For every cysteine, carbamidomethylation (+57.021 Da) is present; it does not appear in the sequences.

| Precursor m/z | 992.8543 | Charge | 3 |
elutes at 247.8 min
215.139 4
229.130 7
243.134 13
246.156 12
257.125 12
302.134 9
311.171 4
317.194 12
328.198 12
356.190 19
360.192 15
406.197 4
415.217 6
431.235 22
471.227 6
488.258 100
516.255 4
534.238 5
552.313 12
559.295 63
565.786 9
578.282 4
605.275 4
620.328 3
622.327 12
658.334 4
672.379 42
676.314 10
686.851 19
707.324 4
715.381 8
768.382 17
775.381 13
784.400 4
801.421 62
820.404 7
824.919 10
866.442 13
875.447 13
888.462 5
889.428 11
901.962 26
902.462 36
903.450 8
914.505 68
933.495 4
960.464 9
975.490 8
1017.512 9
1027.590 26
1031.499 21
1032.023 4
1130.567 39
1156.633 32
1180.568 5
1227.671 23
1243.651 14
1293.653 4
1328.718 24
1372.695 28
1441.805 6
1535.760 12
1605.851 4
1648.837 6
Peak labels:
- internal LT, 215.139
- y2-NH3, 229.130
- internal LE, 243.134
- y2, 246.156
- internal NAA, 257.125
- internal TAE, 302.134
- y3, 317.194
- internal PVY, 360.192
- internal LEY, 406.197
- internal LTAE, 415.217
- y4, 431.235
- y5-NH3, 471.227
- y5, 488.258
- y6, 559.295
- y7, 672.379
- y8-NH3, 784.400
- y8, 801.421
- b9, 889.428
- y9, 914.505
- b10, 960.464
- y10, 1027.590
- b11, 1031.499
- b12, 1130.567
- y11, 1156.633
- y12, 1227.671
- b13, 1243.651
- y13, 1328.718
- b14, 1372.695
- y14, 1441.805
- b15, 1535.760
- b16, 1648.837
Candidate sequences:
- [Carbamyl]-VGAGAPVYMAAVLEYLTAEILELAGNAAR | near certain, 99%
PTMs: carbamylation on the N-terminus
Matched intensity: 69%
Backbone bonds with an ion: 19 of 28
Neutral mass: 2975.541 Da
Residues whose order the peaks leave open: V1-M9, A28-R29

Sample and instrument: Organism(s): Homo sapiens. Recorded for this sample: strain: OVCAR433; material: exosomes from cell culture; health: epithelial ovarian cancer; method: Q Exactive LC-MS/MS. Proteins were digested with trypsin. These are HCD spectra.